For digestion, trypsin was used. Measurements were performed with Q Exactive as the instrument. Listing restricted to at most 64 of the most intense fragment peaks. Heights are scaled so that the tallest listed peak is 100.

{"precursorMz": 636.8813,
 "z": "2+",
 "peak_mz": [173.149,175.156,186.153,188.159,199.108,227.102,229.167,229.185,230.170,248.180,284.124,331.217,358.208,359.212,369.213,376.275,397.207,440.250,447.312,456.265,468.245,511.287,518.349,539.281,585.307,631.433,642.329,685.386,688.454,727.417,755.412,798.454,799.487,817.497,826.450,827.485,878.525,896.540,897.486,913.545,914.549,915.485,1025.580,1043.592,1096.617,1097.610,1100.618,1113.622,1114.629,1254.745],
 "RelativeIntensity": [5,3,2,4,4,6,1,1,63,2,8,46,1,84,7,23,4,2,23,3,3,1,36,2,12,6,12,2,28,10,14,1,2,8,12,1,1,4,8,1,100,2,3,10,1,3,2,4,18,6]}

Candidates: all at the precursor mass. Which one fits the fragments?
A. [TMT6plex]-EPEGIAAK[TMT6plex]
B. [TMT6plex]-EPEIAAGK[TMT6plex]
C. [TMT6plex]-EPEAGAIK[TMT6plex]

Answer: A

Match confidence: 99%
Marked peaks:
| m/z | ion |
|---|---|
| 376.275 | y1 |
| 447.312 | y2 |
| 518.349 | y3 |
| 631.433 | y4 |
| 688.454 | y5 |
| 817.497 | y6 |
| 914.549 | y7 |
| 359.212 | b1 |
| 456.265 | b2 |
| 585.307 | b3 |
| 642.329 | b4 |
| 755.412 | b5 |
| 826.450 | b6 |
| 897.486 | b7 |
| 799.487 | y6-H2O |
| 896.540 | y7-H2O |
| 331.217 | a1 |
| 727.417 | a5 |
| 798.454 | a6 |
| 199.108 | int. PE-CO |
| 227.102 | int. PE |
| 284.124 | int. PEG |
| 397.207 | int. PEGI |
| 468.245 | int. PEGIA |
| 539.281 | int. PEGIAA |
| 230.170 | intact tag |